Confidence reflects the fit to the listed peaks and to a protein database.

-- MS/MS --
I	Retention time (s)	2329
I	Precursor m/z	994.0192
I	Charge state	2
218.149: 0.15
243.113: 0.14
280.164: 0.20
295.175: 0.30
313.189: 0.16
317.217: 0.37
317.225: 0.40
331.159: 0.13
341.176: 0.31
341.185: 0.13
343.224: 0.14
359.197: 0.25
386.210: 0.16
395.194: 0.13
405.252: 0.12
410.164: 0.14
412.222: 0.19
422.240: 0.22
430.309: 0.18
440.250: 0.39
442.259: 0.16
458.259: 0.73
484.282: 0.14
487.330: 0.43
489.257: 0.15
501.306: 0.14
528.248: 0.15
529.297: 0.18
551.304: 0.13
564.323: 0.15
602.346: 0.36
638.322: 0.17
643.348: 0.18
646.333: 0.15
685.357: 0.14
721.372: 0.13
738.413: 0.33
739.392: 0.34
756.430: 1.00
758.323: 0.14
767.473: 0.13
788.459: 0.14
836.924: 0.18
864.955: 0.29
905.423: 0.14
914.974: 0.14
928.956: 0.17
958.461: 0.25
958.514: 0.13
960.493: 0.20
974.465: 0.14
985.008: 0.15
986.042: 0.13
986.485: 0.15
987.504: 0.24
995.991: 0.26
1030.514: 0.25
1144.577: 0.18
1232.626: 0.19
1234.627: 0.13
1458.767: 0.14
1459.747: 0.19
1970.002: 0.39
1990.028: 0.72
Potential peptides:
  ASTVVANLSDAEQVDGLVAK | 99%
Modified residues: none; Formula: C84H143N23O32; Theoretical neutral mass: 1986.0269 Da; Backbone bonds with an ion: 13 of 19; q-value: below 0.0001; Source protein: 3-oxoacyl-[acyl-carrier-protein] reductase (CCNA_01747, A0A0H3C8Q3)
Explained peaks: 756.430 b_8; 458.259 b_5; 487.330 y_5; 440.250 b_5-H2O; 317.217 y_3; 602.346 y_6; 739.392 b_8-NH3; 738.413 b_8-H2O; 359.197 b_4; 643.348 b_7; 1144.577 y_11; 529.297 b_6; 430.309 y_4; 218.149 y_2; 985.008 parent-H2O++; 914.974 y_18++; 1458.767 y_14; 721.372 y_14-NH3++; 958.514 y_9; 341.185 b_4-H2O

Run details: Material from Caulobacter vibrioides NA1000 was analysed. Recorded for this sample: strain: NA1000; material: whole cells. Cleaved with trypsin. The mass spectrometer was timsTOF Pro.